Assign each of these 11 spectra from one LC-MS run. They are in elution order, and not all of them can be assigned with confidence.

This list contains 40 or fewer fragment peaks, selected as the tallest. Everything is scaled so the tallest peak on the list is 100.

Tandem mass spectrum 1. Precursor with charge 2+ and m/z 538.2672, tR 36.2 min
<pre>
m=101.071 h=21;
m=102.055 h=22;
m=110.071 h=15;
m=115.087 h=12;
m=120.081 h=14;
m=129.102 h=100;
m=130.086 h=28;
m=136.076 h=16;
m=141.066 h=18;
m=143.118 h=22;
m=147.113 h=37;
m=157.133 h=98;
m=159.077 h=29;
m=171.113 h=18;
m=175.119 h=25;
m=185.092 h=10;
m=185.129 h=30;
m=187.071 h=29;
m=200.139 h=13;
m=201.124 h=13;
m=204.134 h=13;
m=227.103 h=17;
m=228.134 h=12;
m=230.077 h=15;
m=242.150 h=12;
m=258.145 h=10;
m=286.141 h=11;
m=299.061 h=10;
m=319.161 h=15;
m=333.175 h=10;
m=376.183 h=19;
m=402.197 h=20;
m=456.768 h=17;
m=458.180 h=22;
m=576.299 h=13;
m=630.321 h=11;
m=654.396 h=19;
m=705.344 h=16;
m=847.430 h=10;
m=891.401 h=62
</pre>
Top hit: ALGEESLGD[+57.0215]K
Posterior probability: 0.75
Peak annotations: {"102.055": "imm(E)", "129.102": "y1-H2O", "130.086": "y1-NH3", "147.113": "y1", "157.133": "a2", "185.129": "b2", "242.150": "b3", "258.145": "int SLG", "319.161": "y2", "376.183": "y3", "576.299": "y5", "705.344": "y6", "891.401": "y8"}

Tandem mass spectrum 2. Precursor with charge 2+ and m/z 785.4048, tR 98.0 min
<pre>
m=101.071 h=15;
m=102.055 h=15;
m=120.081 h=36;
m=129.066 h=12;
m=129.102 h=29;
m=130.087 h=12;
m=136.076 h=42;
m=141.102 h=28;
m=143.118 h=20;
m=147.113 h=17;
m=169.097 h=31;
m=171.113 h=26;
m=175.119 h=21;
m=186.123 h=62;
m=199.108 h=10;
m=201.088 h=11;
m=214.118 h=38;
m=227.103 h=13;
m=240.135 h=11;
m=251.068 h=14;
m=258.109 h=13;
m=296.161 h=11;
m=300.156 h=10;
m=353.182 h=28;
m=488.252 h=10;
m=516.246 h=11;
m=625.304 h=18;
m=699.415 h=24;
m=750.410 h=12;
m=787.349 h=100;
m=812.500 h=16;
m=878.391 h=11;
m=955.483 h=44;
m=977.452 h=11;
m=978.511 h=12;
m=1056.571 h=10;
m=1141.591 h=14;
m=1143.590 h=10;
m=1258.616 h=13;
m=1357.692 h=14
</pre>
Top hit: VAEQYLDSFGQIAK via the M+1 peak
Posterior probability: 0.90
Mods: none; Bond coverage: 5 of 13; Order not fixed by the main ion series: V1-A2, Y5-D7, S8-A13
Peak annotations: {"101.071": "imm(Q)", "102.055": "imm(E)", "120.081": "imm(F)", "129.102": "y1-H2O", "130.087": "y1-NH3", "136.076": "imm(Y)", "143.118": "a2", "147.113": "y1", "171.113": "b2", "300.156": "b3", "750.410": "y7", "1141.591": "y10"}

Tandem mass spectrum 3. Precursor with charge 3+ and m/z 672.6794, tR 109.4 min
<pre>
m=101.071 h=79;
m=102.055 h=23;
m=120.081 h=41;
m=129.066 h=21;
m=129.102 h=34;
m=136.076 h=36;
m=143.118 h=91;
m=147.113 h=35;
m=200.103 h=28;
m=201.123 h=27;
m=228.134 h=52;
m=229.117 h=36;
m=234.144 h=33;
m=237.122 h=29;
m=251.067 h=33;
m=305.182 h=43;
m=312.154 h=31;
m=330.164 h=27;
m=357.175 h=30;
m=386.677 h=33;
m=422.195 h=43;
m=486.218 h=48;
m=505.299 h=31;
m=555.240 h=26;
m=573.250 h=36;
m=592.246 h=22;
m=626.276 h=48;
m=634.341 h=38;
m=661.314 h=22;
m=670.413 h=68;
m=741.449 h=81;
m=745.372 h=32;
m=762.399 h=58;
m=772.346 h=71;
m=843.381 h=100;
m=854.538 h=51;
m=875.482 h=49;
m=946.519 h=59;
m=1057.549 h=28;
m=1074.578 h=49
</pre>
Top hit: [+57.0215]-LGEESAQAVQAIQESIASK
Posterior probability: 0.70
Peak annotations: {"101.071": "imm(Q)", "102.055": "imm(E)", "129.102": "y1-H2O", "143.118": "a1", "147.113": "y1", "200.103": "int AQ", "201.123": "y4-NH3 2+", "228.134": "b2", "234.144": "y2", "305.182": "y3", "312.154": "int ESI-H2O", "330.164": "int ESI", "357.175": "b3", "486.218": "b4", "505.299": "y5", "555.240": "b5-H2O", "573.250": "b5", "626.276": "b6-H2O", "634.341": "y6", "745.372": "y7-NH3", "762.399": "y7", "772.346": "b7", "843.381": "b8", "875.482": "y8", "946.519": "y9", "1057.549": "y10-NH3", "1074.578": "y10"}

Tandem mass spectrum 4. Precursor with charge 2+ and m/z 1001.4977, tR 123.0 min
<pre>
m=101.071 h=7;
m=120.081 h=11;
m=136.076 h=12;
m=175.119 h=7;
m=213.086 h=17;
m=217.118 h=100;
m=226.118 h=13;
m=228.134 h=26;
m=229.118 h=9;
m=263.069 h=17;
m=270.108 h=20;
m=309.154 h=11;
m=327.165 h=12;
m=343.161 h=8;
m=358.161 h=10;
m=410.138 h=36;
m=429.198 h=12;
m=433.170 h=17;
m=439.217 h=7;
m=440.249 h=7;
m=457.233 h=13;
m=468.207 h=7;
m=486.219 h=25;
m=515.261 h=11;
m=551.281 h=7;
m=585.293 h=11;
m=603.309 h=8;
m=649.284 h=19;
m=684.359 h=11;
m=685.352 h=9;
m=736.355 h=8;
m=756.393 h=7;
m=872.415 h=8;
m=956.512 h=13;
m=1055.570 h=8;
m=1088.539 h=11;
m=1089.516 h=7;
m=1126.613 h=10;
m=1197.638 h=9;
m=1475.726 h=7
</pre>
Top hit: VQVDLEVEPQTLYGPDPT via the M+2 peak
Posterior probability: 0.90
Mods: none; Bond coverage: 6 of 17; Order not fixed by the main ion series: V1-Q2, V3-E6, V7-L12, P15-D16, P17-T18
Peak annotations: {"101.071": "imm(Q)", "136.076": "imm(Y)", "217.118": "y2", "228.134": "b2", "270.108": "int GPD", "309.154": "int PQT-H2O", "327.165": "int PQT", "343.161": "int QVD", "358.161": "int DLE", "429.198": "y4", "433.170": "int YGPD", "440.249": "int PQTL", "468.207": "y5-H2O", "486.219": "y5", "603.309": "int PQTLY", "649.284": "y6", "684.359": "b6"}

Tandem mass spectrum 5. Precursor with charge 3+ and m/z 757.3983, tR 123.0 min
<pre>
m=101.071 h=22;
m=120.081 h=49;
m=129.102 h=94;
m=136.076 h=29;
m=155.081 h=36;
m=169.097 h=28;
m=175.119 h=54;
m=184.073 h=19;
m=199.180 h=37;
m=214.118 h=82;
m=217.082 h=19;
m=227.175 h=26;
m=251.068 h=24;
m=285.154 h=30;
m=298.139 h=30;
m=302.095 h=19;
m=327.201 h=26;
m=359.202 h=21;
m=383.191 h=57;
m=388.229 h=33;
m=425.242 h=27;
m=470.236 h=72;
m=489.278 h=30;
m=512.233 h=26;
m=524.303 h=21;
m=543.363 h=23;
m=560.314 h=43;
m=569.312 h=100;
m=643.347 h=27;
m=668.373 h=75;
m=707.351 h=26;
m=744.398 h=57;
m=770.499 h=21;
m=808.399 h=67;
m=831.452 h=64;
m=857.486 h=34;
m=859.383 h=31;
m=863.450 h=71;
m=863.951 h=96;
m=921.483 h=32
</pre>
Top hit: [+57.0215]-VGAGQVVPGLDEGLLTM[+15.9949]ATGGVR
Posterior probability: 0.75
Peak annotations: {"101.071": "imm(Q)", "129.102": "a1", "155.081": "int PG", "175.119": "y1", "199.180": "int LL-CO", "214.118": "b2", "227.175": "int LL", "285.154": "b3", "327.201": "int QVV", "383.191": "int PGLD", "388.229": "y4", "470.236": "b5", "489.278": "y5", "512.233": "int PGLDE", "560.314": "y6", "668.373": "b7", "707.351": "y7", "744.398": "y8-CH4SO", "808.399": "y8", "857.486": "y9-CH4SO", "921.483": "y9"}

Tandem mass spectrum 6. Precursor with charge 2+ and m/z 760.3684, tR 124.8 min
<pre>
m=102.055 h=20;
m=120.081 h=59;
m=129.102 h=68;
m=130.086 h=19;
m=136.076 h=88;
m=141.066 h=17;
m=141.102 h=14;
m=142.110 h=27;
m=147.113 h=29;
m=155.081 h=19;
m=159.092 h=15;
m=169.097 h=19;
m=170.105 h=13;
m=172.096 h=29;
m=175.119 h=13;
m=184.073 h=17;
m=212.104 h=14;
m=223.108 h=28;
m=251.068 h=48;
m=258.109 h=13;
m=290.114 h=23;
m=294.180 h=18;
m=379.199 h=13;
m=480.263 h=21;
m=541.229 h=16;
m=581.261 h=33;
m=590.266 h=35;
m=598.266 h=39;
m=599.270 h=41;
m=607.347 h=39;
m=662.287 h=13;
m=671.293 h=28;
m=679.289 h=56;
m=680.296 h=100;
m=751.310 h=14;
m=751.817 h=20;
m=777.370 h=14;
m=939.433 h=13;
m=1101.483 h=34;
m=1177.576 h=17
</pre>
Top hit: YSGVEFGEAVWFK via the M+1 peak
Posterior probability: 0.60
Peak annotations: {"102.055": "imm(E)", "120.081": "imm(F)", "129.102": "y1-H2O", "130.086": "y1-NH3", "136.076": "imm(Y)", "147.113": "y1", "159.092": "imm(W)", "223.108": "a2", "258.109": "int GEA", "290.114": "b3-H2O", "294.180": "y2", "480.263": "y3"}

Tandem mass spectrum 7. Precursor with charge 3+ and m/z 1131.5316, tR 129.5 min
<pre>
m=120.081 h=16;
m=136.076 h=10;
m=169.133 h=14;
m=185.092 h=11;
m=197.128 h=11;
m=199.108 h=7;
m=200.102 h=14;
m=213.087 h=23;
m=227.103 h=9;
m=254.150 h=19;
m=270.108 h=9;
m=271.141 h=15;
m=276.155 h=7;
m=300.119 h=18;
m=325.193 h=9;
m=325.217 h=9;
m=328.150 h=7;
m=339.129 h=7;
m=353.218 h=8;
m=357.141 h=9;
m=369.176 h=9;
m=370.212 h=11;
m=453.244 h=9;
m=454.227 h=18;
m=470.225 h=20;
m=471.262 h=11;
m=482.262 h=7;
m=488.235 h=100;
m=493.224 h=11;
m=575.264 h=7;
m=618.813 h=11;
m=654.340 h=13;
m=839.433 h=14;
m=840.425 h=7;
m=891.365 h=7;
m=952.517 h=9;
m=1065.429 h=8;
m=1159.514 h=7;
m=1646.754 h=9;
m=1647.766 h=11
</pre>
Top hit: QAAVTPAAEISNTAFDSAPVGVSAASSGSDGSPDSGL via the M+1 peak
Posterior probability: 0.85
Mods: none; Bond coverage: 12 of 36; Order not fixed by the main ion series: Q1-A2, P6-E9, S11-A18, P19-A25, G28-G31, P33-D34, S35-L37
Peak annotations: {"120.081": "imm(F)", "169.133": "int PV-CO", "185.092": "int SP", "197.128": "int PV", "199.108": "int TP", "200.102": "b2", "213.087": "int PD", "254.150": "int PVG", "271.141": "b3", "276.155": "y3", "300.119": "int SPD", "353.218": "int PVGV", "357.141": "int DGSP", "369.176": "int PAAE", "370.212": "b4", "453.244": "b5-H2O", "454.227": "b5-NH3", "470.225": "y5-H2O", "471.262": "b5", "482.262": "int PAAEI", "488.235": "y5", "575.264": "y6", "839.433": "b9", "891.365": "y10", "952.517": "b10", "1065.429": "y12", "1646.754": "y19", "1647.766": "y19 13C"}

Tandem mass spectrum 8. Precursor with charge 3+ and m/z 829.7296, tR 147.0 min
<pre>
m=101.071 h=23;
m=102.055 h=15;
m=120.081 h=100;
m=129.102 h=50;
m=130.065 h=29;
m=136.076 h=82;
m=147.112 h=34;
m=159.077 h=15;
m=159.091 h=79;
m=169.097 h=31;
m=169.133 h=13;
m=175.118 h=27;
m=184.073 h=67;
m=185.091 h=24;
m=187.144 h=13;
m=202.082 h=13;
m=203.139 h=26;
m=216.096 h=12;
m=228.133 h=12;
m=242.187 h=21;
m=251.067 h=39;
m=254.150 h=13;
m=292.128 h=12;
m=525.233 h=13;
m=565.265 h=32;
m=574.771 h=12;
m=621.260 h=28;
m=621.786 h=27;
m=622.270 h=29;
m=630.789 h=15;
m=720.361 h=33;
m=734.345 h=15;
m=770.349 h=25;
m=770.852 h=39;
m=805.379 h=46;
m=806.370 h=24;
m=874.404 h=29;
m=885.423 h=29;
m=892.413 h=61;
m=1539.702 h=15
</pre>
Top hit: [+26.0157]-NLDDHLASPSTTNFWVNSASTLA
Posterior probability: 0.25
Peak annotations: {"120.081": "imm(F)", "159.091": "imm(W)", "203.139": "y2", "254.150": "b2", "621.260": "b5", "630.789": "b12-H2O 2+", "734.345": "b6", "770.349": "b14 2+", "770.852": "b14 2+ 13C", "805.379": "b7", "874.404": "b8-H2O", "892.413": "b8", "1539.702": "b14"}

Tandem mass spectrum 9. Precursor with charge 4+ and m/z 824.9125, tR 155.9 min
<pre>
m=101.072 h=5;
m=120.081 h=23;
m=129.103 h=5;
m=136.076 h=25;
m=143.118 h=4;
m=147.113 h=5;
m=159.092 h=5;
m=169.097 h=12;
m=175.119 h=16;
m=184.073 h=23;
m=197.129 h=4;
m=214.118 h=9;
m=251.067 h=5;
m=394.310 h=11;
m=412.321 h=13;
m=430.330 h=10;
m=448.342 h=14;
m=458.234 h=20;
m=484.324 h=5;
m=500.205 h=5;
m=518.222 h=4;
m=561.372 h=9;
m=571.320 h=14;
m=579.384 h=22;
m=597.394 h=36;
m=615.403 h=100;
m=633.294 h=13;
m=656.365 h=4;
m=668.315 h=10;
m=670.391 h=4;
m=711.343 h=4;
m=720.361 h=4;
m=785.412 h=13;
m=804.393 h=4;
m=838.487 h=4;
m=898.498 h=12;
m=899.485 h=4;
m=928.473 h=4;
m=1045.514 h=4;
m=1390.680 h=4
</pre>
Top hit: QSQSSPLSLEDQVASIYAGTNGYLDVLPADR via the M+2 peak
Posterior probability: 0.85
Mods: none; Bond coverage: 9 of 30; Order not fixed by the main ion series: Q1-S5, P6-L9, E10-A18, G19-Y23, P28-D30
Peak annotations: {"101.072": "a1", "136.076": "imm(Y)", "175.119": "y1", "458.234": "y4", "500.205": "b5-H2O", "518.222": "b5", "571.320": "y5", "670.391": "y6", "785.412": "y7", "804.393": "y15-NH3 2+", "898.498": "y8", "928.473": "b9", "1390.680": "y13"}

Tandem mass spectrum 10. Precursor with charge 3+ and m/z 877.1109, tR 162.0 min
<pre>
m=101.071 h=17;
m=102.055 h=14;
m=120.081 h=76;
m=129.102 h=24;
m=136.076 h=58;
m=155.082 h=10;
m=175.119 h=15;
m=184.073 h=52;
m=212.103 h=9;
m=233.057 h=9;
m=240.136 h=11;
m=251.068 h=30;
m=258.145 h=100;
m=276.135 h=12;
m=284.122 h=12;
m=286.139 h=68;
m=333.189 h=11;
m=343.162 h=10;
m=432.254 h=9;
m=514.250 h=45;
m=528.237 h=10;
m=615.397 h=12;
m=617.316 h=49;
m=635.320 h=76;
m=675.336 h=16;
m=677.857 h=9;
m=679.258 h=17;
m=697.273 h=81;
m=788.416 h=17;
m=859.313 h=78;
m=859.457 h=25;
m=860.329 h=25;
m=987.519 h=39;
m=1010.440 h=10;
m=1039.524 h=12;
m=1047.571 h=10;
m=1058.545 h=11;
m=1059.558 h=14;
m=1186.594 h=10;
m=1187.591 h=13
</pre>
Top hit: [+57.0215]-DLLDINGQIFQEQAQALNEVASR
Posterior probability: 0.60
Runners-up: D[+57.0215]LLDINGQIFQEQAQALNEVASR [0.10]
The peaks do not settle the modification site.
Peak annotations, taking the likeliest candidate: {"101.071": "imm(Q)", "102.055": "imm(E)", "120.081": "imm(F)", "175.119": "y1", "258.145": "a2", "276.135": "int FQ", "286.139": "b2", "333.189": "y3", "432.254": "y4", "514.250": "b4", "675.336": "y6", "788.416": "y7", "859.457": "y8", "987.519": "y9", "1039.524": "b9", "1058.545": "y10", "1186.594": "b10", "1187.591": "b10 13C"}

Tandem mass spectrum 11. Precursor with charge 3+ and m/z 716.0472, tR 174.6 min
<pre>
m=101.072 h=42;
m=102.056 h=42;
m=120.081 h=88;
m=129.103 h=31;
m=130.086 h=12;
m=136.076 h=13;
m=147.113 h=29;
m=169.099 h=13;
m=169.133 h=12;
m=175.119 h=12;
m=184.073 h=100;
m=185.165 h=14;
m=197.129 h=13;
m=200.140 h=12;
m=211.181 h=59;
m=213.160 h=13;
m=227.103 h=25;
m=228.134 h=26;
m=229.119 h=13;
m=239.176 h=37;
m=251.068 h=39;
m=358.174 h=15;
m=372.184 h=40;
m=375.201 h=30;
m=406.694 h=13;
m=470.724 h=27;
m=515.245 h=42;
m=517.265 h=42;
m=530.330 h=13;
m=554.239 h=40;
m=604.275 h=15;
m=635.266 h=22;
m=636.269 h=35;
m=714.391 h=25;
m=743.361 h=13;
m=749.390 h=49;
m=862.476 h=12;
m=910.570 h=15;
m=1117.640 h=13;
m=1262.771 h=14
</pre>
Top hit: [+26.0157]-LVYDPESQAAALIFNINNK
Posterior probability: 0.40
Peak annotations: {"101.072": "imm(Q)", "102.056": "imm(E)", "120.081": "imm(F)", "129.103": "y1-H2O", "130.086": "y1-NH3", "136.076": "imm(Y)", "147.113": "y1", "211.181": "a2", "239.176": "b2", "358.174": "y3-NH3", "375.201": "y3", "517.265": "b4", "743.361": "b6", "749.390": "y6", "862.476": "y7", "1117.640": "y10"}

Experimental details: In terms of species, the sample is from Chlorella vulgaris. The study compares protein extraction from the green alga Chlorella vulgaris by classical microwave treatment and by a self-developed spark discharge (plasma), and looks at protein modifications to judge which method is gentler. Proteins were recovered from the supernatant and the pellet, processed either directly after treatment or after 2 h incubation on ice. Conditions of this sample: material: whole cells; treatment: spark discharge; extract: pellet; time: directly processed. Protease used: trypsin. Instrument used: Q Exactive. Fragmentation used: HCD.